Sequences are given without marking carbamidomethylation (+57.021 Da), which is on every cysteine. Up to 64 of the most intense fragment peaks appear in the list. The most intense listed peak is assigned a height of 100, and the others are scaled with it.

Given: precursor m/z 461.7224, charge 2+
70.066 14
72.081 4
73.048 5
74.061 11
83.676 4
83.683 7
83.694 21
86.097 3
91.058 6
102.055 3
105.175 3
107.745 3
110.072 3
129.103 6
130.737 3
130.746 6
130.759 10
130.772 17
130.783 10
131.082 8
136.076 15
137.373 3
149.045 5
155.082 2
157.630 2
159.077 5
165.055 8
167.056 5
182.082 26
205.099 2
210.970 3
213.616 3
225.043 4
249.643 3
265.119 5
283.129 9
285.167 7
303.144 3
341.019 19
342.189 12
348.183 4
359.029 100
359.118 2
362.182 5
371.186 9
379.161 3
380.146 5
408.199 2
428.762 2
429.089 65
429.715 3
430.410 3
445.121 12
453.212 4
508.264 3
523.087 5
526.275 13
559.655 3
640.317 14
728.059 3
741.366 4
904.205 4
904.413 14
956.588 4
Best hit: GPQRSNTY
Chance of being right: 80%
Runners-up: GPRQSNTY (confidence 15%)
The order of two neighbouring residues is in doubt.
Neutral mass: 921.430 Da
Peaks accounted for, taking the likeliest candidate:
immonium P: 70.066
immonium T: 74.061
immonium Y: 136.076
b2: 155.082
y1: 182.082
y2-H2O: 265.119
y2: 283.129
b7-H2O++: 362.182
b7++: 371.186
y3-H2O: 379.161
y3-NH3: 380.146
precursor-NH3++: 453.212
b5-H2O: 508.264
b5: 526.275
b6: 640.317
b7: 741.366

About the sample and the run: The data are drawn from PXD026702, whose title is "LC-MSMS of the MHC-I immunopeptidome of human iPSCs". Species of origin: Homo sapiens. Measurement was carried out with no protease digestion. These spectra were measured on Q Exactive HF.